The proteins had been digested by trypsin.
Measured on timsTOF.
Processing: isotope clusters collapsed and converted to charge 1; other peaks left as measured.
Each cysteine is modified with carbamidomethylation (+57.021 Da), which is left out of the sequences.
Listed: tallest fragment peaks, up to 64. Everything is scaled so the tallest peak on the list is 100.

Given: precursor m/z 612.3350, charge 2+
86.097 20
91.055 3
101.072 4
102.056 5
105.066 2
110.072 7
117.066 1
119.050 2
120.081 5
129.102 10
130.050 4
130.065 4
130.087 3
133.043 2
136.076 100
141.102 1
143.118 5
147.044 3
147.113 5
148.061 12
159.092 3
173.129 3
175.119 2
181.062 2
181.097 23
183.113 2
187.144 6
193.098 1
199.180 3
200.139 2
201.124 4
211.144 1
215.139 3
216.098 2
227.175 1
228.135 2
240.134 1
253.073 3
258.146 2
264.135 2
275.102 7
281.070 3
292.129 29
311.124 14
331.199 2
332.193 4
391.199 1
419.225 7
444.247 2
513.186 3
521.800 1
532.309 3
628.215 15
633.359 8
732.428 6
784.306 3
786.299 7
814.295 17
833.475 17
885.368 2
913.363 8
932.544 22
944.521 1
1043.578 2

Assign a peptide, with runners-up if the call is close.
YQVTVTLSGQK
Certainty: confident
Alternative assignments: none in contention

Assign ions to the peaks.
86.097 is L/I immonium, 101.072 is Q immonium, 129.102 is y1-H2O+, 130.087 is y1-NH3+, 136.076 is Y immonium, 147.113 is y1+, 173.129 is internal VT-CO, 183.113 is internal VT-H2O, 187.144 is internal TL-CO, 200.139 is internal QV-CO, 201.124 is internal VT, 215.139 is internal TL, 228.135 is internal QV, 258.146 is y2-NH3+, 264.135 is a2+, 275.102 is b2-NH3+, 292.129 is b2+, 332.193 is y3+, 391.199 is b3+, 419.225 is y4+, 521.800 is y10-H2O++, 532.309 is y5+, 633.359 is y6+, 732.428 is y7+, 833.475 is y8+, 932.544 is y9+, 1043.578 is y10-NH3+

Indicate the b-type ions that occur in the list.
b2 and b3.

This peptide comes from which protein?
Pancreatic triacylglycerol lipase (Pnlip, Q6P8U6), residues 357 to 367.

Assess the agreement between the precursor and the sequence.
Expected m/z 612.3352; deviation -0.2 ppm.